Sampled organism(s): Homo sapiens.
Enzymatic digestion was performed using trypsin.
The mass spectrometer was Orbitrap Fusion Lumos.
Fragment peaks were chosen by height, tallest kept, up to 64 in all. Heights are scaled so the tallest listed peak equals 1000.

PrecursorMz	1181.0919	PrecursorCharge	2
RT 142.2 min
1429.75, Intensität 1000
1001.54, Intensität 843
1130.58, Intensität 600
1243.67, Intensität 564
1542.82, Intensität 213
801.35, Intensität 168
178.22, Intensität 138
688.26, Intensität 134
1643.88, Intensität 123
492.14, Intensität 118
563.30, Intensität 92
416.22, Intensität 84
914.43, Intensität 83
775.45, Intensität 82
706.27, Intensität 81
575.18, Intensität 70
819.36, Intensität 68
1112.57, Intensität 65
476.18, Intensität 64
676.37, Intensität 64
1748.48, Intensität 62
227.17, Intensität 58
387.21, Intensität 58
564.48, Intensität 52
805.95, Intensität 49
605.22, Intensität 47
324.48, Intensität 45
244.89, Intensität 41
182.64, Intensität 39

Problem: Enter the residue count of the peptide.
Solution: Its length is 20 residues.

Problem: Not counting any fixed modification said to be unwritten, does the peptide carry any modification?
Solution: Yes. To report: carbamidomethylation on C3.

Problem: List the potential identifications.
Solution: ILC[Carbamidomethyl]SDETIWLEPEVLFSGPR
How sure: very high

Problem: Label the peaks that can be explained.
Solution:
b2 227.17
b3 387.21
y4 416.22
int. LC[Carbamidomethyl]SD 476.18
int. C[Carbamidomethyl]SDE 492.14
y5 563.30
y6 676.37
y7 775.45
b7-H2O 801.35
b7 819.36
b8-H2O 914.43
y9 1001.54
y10-H2O 1112.57
y10 1130.58
y11 1243.67
y12 1429.75
y13 1542.82
y14 1643.88

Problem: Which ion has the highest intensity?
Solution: m/z 1429.75 = y12; the last 12 residues (WLEPEVLFSGPR), charge 1+.